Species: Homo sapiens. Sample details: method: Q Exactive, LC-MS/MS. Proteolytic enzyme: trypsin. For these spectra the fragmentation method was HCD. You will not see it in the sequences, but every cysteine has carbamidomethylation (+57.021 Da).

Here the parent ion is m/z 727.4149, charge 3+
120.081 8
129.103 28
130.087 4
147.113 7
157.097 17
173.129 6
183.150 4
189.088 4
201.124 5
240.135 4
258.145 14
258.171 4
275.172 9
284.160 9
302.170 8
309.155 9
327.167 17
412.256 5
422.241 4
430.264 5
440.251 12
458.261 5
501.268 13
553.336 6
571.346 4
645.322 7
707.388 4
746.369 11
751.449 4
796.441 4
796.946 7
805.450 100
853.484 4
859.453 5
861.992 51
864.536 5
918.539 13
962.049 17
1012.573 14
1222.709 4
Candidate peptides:
1. GVTSILPVLREGVLTGSPEQK, probability 99%
Calculated monoisotopic mass: 2179.2212 Da; Error: +0.8 ppm; Intensity explained: 91%; Protein match: Stalled ribosome sensor GCN1 (GCN1, Q92616); Position in protein: 2260-2280; Taxon: Homo sapiens; Precursor neutral mass: 2179.223 Da
Labelled peaks:
a2	129.103
y1-NH3	130.087
y1	147.113
b2	157.097
VT-CO internal	173.129
TS internal	189.088
VT internal	201.124
b3-H2O	240.135
b3	258.145
y2	275.172
TSI-H2O internal	284.160
TSI internal	302.170
b4-H2O	327.167
a5	430.264
b5-H2O	440.251
b5	458.261
y4	501.268
b6-H2O	553.336
b6	571.346
y6	645.322
y13^2	707.388
y7	746.369
y15-H2O^2	796.441
y15-H2O^2 M+1	796.946
y15^2	805.450
y16-NH3^2	853.484
y8	859.453
y16^2	861.992
y17^2	918.539
y18^2	962.049
y19^2	1012.573
b12	1222.709